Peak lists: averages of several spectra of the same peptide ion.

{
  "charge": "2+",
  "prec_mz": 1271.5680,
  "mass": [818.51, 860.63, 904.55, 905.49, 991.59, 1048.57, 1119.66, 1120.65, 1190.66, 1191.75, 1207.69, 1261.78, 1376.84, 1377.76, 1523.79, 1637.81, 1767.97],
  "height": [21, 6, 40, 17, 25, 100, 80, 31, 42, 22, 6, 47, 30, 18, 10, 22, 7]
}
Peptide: LSSASTGGDEGGFDAAAGSSPSAAASSAR
Assignment confidence: high, 90%
Modifications: none | Monoisotopic mass: 2541.1215 Da | Residues the ladder does not order: L1-E10, S20-R29
Interpreted peaks: 904.55 (y10) | 991.59 (y11 +S) | 1048.57 (y12 +G) | 1119.66 (y13 +A) | 1190.66 (y14 +A) | 1261.78 (y15 +A) | 1376.84 (y16 +D) | 1523.79 (y17 +F) | 1637.81 (y19 +GG) | 905.49 (b10) | 1120.65 (y13 M+1) | 1191.75 (y14 M+1) | 1377.76 (y16 M+1)

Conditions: Sample: Zea mays. Note that fragmentation was by HCD. Fragment masses are of low resolution, good to about 0.5 m/z.